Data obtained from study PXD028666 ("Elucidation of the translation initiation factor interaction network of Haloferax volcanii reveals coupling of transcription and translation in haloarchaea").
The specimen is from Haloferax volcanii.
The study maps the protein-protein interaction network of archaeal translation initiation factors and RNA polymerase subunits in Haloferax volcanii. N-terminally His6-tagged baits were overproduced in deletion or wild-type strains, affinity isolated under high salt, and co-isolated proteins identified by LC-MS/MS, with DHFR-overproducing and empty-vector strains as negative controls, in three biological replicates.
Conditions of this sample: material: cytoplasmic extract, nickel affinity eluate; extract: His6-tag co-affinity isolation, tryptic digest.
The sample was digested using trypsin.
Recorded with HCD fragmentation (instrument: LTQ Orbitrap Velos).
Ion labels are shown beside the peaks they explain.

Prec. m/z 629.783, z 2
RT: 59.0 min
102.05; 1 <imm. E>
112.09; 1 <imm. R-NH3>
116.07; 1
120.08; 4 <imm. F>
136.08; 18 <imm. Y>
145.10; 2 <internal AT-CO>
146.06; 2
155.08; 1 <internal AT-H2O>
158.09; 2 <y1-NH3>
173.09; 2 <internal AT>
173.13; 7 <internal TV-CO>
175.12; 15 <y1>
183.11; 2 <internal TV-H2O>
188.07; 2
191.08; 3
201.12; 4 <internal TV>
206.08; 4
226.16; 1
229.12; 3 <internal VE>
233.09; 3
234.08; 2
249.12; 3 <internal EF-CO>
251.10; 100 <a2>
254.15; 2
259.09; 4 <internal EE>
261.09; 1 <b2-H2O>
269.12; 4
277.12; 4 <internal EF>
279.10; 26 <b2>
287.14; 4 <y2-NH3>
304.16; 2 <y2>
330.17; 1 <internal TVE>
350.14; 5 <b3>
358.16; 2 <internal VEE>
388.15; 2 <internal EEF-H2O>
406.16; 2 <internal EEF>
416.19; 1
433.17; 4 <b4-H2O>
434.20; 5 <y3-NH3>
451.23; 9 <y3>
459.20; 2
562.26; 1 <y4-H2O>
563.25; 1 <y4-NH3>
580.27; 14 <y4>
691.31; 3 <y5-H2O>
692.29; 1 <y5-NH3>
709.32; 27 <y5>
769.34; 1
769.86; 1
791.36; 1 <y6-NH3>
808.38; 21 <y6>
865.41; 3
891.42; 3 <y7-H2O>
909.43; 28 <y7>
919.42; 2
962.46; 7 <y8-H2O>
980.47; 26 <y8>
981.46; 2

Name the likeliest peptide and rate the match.
DYATVEEFER
Estimated confidence: 0.99

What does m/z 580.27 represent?
m/z 580.27 = y4; the last 4 residues (EFER), charge 1+.

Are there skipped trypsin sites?
No site was missed.

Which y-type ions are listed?
y1, y2, y3, y4, y5, y6, y7 and y8.

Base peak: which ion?
That peak, m/z 251.10, is a2: the first 2 residues (DY), charge 1+, minus CO.